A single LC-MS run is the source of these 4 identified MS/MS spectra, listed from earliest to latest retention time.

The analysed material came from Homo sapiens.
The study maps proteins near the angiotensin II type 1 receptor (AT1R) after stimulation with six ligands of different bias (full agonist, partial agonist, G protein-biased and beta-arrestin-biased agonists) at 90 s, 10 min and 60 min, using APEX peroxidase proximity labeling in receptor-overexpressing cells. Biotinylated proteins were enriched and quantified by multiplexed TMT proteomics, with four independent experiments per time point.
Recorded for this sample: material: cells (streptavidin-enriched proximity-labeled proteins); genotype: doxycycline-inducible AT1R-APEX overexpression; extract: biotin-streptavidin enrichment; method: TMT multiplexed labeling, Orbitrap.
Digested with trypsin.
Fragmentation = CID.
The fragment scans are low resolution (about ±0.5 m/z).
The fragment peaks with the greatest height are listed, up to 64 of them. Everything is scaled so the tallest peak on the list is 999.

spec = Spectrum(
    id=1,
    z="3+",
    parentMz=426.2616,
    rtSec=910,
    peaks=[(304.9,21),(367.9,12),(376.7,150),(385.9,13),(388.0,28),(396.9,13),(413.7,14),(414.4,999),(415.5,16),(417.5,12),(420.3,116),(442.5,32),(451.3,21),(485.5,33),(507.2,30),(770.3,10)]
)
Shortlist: {"[TMT6plex]-ALAPSTMK[TMT6plex]": "very high"}
Theoretical neutral mass: 1275.7626 Da
Explained intensity: 95%
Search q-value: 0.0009
Assignments: 304.9 is y3++, 376.7 is y1 or b6-H2O++, 388.0 is y5-H2O++, 414.4 is b2, 415.5 is b2 M+1, 420.3 is precursor-H2O+++, 442.5 is b7-H2O++, 451.3 is b7++, 485.5 is b3, 507.2 is y2

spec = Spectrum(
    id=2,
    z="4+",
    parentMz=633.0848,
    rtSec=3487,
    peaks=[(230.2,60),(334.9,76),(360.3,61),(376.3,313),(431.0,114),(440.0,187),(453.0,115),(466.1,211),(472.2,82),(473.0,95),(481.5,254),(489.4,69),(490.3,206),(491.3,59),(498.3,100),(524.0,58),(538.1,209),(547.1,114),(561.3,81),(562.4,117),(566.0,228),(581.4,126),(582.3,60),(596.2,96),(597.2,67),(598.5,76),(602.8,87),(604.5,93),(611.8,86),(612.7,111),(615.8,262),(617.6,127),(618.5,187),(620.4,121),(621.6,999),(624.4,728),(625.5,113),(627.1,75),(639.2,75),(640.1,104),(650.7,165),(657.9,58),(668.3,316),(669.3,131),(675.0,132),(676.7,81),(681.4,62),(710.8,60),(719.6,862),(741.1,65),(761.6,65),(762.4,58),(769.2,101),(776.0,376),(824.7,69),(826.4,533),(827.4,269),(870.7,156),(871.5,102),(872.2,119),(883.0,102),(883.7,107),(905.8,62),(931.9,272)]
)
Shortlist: {"[TMT6plex]-ITHSPLTIC[Carbamidomethyl]FPEYTGANK[TMT6plex], carrying a sodium ion in place of a proton (+21.982 Da) at an undetermined site": "high"}
Assignments: 334.9 is b4++, 360.3 is y5++, 376.3 is y1, 440.0 is b6++, 490.3 is y2, 491.3 is y2 M+1, 547.1 is b8++, 561.3 is y3, 566.0 is y8++, 581.4 is b3, 582.3 is b3 M+1, 618.5 is y4, 627.1 is b9++, 668.3 is b4, 669.3 is b4 M+1, 719.6 is y10++ or y5, 776.0 is y11++, 824.7 is b12++, 826.4 is y12++, 883.0 is y13++

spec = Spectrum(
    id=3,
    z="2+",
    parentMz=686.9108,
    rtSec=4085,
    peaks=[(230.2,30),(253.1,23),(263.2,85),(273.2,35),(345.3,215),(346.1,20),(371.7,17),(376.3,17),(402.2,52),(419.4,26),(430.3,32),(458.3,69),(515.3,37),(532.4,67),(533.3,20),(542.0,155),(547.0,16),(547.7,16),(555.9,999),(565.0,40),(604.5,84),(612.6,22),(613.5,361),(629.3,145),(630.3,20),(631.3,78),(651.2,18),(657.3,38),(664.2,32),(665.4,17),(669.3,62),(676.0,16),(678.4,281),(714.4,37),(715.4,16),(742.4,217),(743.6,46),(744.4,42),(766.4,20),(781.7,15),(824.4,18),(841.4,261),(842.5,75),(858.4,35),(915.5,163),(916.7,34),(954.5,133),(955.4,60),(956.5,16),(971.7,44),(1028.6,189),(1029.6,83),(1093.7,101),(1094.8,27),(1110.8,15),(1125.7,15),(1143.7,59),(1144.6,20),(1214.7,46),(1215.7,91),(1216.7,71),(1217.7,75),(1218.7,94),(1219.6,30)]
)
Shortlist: {"[TMT6plex]-DLGNLVLRPF": "very high"}
Theoretical neutral mass: 1371.8077 Da
Explained intensity: 63%
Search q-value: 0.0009
Assignments: 263.2 is y2, 345.3 is b1, 402.2 is y3-NH3, 430.3 is a2, 458.3 is b2, 532.4 is y4, 533.3 is y4 M+1, 555.9 is b8++, 604.5 is b9++, 629.3 is b4, 630.3 is b4 M+1, 631.3 is y5, 714.4 is a5, 742.4 is b5, 743.6 is b5 M+1, 824.4 is b6-NH3, 841.4 is b6, 842.5 is b6 M+1, 858.4 is y7, 915.5 is y8, 916.7 is y8 M+1, 954.5 is b7, 955.4 is b7 M+1, 1028.6 is y9, 1029.6 is y9 M+1, 1093.7 is b8-NH3, 1094.8 is b8-NH3 M+1

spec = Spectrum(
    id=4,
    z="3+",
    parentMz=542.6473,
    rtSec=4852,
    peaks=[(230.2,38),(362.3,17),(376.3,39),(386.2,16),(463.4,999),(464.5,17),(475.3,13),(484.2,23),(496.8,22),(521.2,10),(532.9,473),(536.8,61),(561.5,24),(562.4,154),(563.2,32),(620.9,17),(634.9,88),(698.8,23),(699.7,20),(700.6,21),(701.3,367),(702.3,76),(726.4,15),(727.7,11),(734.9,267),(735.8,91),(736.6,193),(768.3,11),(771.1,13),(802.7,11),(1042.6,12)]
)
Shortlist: {"[TMT6plex]-GVISDILDWK[TMT6plex] with a sodium ion in place of a proton (+21.982 Da); the site is not settled": "high"}
Assignments: 376.3 is y1, 463.4 is y5++, 532.9 is b8++, 536.8 is precursor-H2O+++, 562.4 is y2, 563.2 is y2 M+1, 701.3 is b5, 702.3 is b5 M+1